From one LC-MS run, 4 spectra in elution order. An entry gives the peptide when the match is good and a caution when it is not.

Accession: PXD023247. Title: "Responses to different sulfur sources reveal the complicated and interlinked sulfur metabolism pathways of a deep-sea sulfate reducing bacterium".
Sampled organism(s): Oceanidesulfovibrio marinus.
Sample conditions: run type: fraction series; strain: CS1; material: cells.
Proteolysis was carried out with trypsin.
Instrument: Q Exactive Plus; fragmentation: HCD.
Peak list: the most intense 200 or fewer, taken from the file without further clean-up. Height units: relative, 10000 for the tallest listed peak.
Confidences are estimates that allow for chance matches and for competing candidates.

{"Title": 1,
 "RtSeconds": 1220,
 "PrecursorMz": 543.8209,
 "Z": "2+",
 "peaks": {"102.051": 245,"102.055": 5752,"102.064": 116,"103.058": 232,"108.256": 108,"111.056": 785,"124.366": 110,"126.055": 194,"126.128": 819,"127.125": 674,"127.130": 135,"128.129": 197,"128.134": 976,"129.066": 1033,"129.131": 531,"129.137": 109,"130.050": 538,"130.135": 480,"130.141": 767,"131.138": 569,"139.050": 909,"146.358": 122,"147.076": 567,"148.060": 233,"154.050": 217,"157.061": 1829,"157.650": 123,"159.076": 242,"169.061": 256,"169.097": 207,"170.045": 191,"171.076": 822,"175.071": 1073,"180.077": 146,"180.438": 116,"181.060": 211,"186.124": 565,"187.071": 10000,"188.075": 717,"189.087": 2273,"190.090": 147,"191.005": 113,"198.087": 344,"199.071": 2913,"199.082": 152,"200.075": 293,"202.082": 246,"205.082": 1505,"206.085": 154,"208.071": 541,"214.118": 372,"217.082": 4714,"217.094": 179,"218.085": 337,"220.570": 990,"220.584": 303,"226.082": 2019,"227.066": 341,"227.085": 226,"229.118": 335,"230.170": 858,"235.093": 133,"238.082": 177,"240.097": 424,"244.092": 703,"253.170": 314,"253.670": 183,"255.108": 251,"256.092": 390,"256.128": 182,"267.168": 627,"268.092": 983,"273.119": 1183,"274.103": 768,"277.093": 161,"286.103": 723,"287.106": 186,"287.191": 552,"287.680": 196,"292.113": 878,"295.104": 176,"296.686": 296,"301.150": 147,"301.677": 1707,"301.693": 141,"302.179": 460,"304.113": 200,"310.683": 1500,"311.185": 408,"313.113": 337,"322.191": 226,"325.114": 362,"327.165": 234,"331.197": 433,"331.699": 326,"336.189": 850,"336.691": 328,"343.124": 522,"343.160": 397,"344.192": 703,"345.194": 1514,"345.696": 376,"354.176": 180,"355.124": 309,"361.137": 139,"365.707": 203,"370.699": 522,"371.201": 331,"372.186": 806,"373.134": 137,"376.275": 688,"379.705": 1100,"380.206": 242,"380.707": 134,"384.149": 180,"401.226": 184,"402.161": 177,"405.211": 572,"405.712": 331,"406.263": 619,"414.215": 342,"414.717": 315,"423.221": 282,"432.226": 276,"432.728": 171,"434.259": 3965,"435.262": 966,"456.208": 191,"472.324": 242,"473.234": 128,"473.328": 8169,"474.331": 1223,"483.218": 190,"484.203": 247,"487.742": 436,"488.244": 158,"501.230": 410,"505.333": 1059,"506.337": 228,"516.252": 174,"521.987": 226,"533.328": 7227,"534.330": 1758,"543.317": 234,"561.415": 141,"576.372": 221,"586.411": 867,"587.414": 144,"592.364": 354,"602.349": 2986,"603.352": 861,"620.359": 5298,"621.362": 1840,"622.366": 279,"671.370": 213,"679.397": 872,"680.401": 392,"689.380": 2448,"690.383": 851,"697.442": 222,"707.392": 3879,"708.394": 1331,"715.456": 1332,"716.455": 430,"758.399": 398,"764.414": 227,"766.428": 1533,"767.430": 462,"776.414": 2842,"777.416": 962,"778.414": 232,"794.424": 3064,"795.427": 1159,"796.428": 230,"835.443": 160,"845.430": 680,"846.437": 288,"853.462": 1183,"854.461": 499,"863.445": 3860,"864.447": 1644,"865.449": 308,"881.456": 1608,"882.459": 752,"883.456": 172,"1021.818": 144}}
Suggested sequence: ASNVEIPK(+229.16)
Reliability: good
Could also be: none found
Assigned peaks: 376.275 y1; 473.328 y2; 586.411 y3; 715.456 y4; 159.076 b2; 273.119 b3; 372.186 b4; 501.230 b5; 697.442 y4-18; 255.108 b3-18; 256.092 b3-17; 354.176 b4-18; 483.218 b5-18; 484.203 b5-17; 344.192 a4; 473.234 a5; 102.055 immonium E; 230.170 whole tag; 126.128 reporter ion; 127.125 reporter ion; 127.130 reporter ion; 128.129 reporter ion; 128.134 reporter ion; 129.131 reporter ion; 129.137 reporter ion; 130.135 reporter ion; 130.141 reporter ion; 131.138 reporter ion; 103.058 immonium E 13C; 474.331 y2 13C; 587.414 y3 13C; 716.455 y4 13C

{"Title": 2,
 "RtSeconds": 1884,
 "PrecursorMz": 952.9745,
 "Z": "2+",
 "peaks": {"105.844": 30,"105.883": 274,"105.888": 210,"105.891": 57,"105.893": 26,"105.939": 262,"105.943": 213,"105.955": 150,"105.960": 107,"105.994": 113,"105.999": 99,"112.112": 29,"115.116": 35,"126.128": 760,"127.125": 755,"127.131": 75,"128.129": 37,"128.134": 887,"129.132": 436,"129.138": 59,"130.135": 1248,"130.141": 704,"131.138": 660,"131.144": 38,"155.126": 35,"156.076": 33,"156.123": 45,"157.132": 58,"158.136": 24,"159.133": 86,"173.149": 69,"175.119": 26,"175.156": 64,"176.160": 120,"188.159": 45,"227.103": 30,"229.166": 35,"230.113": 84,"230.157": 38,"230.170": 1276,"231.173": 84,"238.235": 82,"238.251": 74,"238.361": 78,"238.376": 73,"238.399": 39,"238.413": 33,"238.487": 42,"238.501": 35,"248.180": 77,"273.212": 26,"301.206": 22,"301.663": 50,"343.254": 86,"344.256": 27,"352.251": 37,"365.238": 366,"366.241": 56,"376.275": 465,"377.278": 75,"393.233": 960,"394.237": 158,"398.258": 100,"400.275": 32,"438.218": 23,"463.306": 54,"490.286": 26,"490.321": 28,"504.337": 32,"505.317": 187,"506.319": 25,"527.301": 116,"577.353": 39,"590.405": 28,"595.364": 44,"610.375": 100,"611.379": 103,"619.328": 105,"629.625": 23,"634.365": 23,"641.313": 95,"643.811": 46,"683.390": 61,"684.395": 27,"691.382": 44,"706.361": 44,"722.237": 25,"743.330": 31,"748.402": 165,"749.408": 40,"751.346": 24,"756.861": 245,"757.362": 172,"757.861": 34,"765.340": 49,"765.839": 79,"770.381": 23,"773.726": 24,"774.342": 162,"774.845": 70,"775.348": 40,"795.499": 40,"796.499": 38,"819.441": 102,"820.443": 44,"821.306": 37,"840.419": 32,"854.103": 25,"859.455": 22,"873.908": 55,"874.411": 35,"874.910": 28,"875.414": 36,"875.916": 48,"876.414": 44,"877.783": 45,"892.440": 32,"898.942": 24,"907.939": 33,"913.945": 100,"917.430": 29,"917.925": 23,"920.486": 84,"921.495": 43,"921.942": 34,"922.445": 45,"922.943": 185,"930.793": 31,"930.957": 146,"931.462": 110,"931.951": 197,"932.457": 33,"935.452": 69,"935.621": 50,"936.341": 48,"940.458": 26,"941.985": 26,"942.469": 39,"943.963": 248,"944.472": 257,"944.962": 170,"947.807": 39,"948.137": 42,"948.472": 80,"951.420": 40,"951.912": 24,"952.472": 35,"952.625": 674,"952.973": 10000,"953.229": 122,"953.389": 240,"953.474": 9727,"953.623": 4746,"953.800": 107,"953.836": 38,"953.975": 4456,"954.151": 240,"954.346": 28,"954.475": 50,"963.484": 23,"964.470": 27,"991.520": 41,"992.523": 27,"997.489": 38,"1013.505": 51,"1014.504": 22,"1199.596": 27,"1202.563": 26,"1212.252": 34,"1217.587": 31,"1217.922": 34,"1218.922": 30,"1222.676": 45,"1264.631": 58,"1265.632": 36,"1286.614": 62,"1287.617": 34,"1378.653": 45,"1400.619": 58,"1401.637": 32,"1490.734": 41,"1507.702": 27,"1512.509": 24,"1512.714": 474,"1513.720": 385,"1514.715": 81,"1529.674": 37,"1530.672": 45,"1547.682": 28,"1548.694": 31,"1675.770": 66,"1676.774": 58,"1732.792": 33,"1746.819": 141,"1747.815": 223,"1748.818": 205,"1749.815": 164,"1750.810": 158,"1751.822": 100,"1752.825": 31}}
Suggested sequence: no peptide assigned

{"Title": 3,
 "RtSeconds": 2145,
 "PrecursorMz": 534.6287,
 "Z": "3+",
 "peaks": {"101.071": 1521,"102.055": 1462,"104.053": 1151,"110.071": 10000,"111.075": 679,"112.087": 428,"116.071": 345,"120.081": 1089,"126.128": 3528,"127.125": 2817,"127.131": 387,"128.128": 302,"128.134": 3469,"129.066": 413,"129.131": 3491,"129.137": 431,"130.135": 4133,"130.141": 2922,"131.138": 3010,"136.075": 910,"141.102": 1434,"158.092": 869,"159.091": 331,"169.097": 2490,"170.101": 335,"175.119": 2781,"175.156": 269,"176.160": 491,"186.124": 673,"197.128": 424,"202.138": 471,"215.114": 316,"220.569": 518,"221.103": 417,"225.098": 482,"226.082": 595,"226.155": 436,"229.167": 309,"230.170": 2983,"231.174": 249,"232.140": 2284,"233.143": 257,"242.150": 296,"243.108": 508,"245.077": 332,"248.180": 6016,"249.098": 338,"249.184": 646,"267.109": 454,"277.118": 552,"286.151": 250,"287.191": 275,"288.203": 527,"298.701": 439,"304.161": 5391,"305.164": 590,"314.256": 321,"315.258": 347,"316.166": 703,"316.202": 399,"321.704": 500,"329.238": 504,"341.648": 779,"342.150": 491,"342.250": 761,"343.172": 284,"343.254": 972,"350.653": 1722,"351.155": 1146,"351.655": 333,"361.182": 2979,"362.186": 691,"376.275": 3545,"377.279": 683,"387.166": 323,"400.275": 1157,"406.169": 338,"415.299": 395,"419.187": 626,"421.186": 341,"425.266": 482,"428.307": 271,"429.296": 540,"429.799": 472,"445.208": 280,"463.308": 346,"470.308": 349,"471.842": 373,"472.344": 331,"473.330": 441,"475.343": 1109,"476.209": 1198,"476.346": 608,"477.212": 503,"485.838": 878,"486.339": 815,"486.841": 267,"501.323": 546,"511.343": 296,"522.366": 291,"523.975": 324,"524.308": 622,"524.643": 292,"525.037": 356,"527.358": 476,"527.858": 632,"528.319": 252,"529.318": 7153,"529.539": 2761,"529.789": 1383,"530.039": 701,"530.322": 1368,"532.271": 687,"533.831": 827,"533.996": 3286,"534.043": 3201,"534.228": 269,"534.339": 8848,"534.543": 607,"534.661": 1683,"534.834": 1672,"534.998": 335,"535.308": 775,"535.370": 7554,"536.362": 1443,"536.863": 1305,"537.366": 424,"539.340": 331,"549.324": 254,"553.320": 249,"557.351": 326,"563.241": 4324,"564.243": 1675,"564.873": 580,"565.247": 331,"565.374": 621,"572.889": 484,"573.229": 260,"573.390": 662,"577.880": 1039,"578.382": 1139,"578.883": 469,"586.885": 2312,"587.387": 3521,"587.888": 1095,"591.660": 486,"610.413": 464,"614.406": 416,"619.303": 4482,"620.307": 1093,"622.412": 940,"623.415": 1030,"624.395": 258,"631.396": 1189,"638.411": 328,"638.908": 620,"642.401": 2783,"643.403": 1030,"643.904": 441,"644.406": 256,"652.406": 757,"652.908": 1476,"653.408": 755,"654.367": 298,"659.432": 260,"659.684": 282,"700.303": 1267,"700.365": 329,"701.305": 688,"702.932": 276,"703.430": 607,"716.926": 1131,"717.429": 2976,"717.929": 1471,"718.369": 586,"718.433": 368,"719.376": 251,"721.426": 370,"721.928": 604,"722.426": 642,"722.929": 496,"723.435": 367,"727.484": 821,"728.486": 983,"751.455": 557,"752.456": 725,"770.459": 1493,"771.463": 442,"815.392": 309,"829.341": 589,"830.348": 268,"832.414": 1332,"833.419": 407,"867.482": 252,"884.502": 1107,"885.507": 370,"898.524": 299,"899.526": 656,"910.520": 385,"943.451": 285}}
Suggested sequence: (+229.16)-GLEIQNVSLDER
Reliability: firm
Could also be: none found
Assigned peaks: 175.119 y1; 304.161 y2; 419.187 y3; 532.271 y4; 619.303 y5; 718.369 y6; 832.414 y7; 287.191 b1; 400.275 b2; 529.318 b3; 642.401 b4; 770.459 b5; 884.502 b6; 158.092 y1-17; 286.151 y2-18; 700.365 y6-18; 815.392 y7-17; 943.451 y8-17; 624.395 b4-18; 752.456 b5-18; 867.482 b6-17; 501.323 a3; 614.406 a4; 101.071 immonium Q; 102.055 immonium E; 112.087 immonium R-17; 230.170 whole tag; 126.128 reporter ion; 127.125 reporter ion; 127.131 reporter ion; 128.128 reporter ion; 128.134 reporter ion; 129.131 reporter ion; 129.137 reporter ion; 130.135 reporter ion; 130.141 reporter ion; 131.138 reporter ion; 231.174 whole tag 13C; 305.164 y2 13C; 620.307 y5 13C; 643.403 b4 13C; 644.406 b4 13C2; 719.376 y6 13C; 771.463 b5 13C; 833.419 y7 13C; 885.507 b6 13C

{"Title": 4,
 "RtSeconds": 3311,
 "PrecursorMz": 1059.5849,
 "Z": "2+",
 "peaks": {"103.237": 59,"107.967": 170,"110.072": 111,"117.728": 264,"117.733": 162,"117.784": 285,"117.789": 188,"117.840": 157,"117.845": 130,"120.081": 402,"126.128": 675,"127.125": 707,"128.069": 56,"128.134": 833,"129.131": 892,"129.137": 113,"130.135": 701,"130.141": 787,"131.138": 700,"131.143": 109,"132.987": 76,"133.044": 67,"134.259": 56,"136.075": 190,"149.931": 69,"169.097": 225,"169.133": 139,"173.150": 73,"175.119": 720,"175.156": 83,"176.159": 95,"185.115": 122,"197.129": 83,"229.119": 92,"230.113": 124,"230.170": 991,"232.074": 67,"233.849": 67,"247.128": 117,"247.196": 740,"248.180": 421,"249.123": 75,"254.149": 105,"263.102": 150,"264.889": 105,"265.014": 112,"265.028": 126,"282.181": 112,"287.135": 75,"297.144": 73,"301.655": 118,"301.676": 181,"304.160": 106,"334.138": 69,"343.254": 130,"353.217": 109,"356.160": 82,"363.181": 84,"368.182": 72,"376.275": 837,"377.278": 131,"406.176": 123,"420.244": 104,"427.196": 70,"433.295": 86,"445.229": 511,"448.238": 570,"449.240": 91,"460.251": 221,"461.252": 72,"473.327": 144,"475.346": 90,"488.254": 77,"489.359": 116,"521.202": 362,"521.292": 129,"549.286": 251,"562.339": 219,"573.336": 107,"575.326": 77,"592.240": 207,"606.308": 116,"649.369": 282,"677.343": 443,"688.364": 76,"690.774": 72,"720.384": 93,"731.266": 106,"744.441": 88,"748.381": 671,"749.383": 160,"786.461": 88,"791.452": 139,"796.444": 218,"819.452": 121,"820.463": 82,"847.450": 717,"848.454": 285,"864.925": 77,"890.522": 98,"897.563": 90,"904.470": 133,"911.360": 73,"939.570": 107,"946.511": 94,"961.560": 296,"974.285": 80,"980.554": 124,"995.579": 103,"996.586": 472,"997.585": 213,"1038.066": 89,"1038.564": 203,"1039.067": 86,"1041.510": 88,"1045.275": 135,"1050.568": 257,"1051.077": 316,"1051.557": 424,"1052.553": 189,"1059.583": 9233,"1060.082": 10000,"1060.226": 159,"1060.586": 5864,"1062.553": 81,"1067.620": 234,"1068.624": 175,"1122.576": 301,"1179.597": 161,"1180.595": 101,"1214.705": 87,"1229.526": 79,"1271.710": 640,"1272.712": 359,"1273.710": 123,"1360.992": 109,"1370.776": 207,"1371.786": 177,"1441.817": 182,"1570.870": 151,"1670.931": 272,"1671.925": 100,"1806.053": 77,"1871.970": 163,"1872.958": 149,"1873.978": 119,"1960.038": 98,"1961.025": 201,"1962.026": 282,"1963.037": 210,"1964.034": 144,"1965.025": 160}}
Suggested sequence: (+229.16)-W(+31.99)TGAAVGFAGPVGLLGVER
Reliability: good
Could also be: none found
Assigned peaks: 175.119 y1; 304.160 y2; 460.251 y4; 573.336 y5; 996.586 y10; 1067.620 y11; 1271.710 y13; 1370.776 y14; 1441.817 y15; 1670.931 y18; 448.238 b1; 549.286 b2; 606.308 b3; 677.343 b4; 748.381 b5; 847.450 b6; 904.470 b7; 1122.576 b9; 1179.597 b10; 287.135 y2-17; 420.244 a1; 521.292 a2; 720.384 a5; 819.452 a6; 1050.568 prec-18(2+); 1059.583 prec(2+); 230.113 int. TGA; 254.149 int. GPV; 120.081 immonium F; 230.170 whole tag; 126.128 reporter ion; 127.125 reporter ion; 128.134 reporter ion; 129.131 reporter ion; 129.137 reporter ion; 130.135 reporter ion; 130.141 reporter ion; 131.138 reporter ion; 131.143 reporter ion; 449.240 b1 13C; 461.252 y4 13C; 749.383 b5 13C; 820.463 a6 13C; 848.454 b6 13C; 997.585 y10 13C; 1051.077 prec-18(2+) 13C; 1060.082 prec(2+) 13C; 1060.586 prec(2+) 13C2; 1068.624 y11 13C; 1180.595 b10 13C; 1272.712 y13 13C; 1273.710 y13 13C2; 1371.786 y14 13C; 1671.925 y18 13C